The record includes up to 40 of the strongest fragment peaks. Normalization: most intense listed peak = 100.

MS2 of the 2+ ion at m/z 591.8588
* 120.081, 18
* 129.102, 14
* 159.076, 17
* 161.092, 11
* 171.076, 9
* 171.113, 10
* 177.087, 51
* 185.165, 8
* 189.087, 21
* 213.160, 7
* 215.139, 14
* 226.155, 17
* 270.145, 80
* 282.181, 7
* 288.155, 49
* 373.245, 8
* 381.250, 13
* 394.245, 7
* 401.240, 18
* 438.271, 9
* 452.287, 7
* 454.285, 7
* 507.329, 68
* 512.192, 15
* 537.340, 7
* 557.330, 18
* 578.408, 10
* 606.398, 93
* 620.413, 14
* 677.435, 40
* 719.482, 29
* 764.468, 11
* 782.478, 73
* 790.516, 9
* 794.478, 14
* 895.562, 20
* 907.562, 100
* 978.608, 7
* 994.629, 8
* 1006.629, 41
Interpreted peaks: 177.087 y2 +AS | 557.330 y6 | 782.478 y8 +PK | 895.562 y9 +L | 994.629 y10 +V | 189.087 b2 +TS | 288.155 b3 +V | 401.240 b4 +L | 794.478 b8 | 907.562 b9 +L | 454.285 b9²⁺ | 1006.629 b10 +V | 159.076 y2-H2O | 764.468 y8-H2O | 171.076 b2-H2O | 270.145 b3-H2O | 161.092 a2 | 373.245 a4 | 171.113 int VA | 185.165 int VL-CO | 213.160 int VL | 226.155 int PK | 282.181 int PAL | 381.250 int PALV | 394.245 int PKPA | 452.287 int PALVA | 507.329 int PKPAL | 606.398 int PKPALV
Proposed peptide: TSVLPKPALVAS (99%)
Mods: none | Elemental formula: C54H95N13O16 | Share of listed intensity explained: 81% | Source protein: Carbamoyl-phosphate synthase [ammonia], mitochondrial (CPS1, P31327) | Position in protein: 407-418 | Residues the ladder does not order: T1-S2, P5-K6, P7-A8, A11-S12

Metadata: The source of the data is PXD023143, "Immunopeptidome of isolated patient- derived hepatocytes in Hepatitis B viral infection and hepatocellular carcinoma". Taxon: Homo sapiens. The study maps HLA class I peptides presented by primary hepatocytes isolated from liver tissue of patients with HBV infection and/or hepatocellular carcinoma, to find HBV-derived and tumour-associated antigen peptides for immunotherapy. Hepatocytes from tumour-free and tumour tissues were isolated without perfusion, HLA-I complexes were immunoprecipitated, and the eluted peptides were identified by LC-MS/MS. Enzyme: none (no digestion step). Setup: Orbitrap Fusion Lumos, HCD.